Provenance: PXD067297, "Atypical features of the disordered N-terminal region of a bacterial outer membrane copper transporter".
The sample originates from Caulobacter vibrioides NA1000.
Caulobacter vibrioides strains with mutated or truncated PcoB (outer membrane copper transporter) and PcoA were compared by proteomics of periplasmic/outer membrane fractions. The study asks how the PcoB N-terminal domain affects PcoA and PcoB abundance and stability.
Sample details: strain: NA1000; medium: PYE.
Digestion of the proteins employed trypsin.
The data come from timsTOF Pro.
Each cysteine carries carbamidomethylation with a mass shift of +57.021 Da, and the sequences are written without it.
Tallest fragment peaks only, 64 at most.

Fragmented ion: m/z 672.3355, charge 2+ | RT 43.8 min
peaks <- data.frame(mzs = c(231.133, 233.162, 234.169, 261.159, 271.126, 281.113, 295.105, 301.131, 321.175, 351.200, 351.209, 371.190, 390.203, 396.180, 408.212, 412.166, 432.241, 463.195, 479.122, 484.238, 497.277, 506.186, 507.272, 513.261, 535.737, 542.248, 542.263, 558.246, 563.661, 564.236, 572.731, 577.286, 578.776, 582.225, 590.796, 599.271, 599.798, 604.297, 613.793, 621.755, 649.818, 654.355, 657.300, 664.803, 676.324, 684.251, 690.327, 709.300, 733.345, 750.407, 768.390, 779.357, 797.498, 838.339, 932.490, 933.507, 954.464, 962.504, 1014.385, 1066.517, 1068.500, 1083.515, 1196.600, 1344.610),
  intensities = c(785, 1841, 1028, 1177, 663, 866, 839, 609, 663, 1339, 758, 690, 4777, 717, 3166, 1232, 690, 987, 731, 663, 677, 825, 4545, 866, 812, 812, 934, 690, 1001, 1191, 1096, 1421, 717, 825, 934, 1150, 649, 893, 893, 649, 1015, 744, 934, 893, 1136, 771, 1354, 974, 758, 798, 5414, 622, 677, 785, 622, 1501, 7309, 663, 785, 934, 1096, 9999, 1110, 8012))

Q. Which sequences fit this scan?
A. FIEWNFVSSSK, confident

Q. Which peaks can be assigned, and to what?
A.
- 321.18: y3
- 408.21: y4
- 507.27: y5
- 654.36: y6
- 768.39: y7
- 954.46: y8
- 1083.52: y9
- 542.26: y9++
- 1196.60: y10
- 261.16: b2
- 390.20: b3
- 690.33: b5
- 233.16: a2
- 301.13: internal WN

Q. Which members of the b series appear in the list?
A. b2, b3 and b5.

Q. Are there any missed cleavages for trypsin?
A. It has none.

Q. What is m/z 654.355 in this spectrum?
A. The peak at m/z 654.355 is assigned to y6, which represents the last 6 residues (FVSSSK), charge 1+.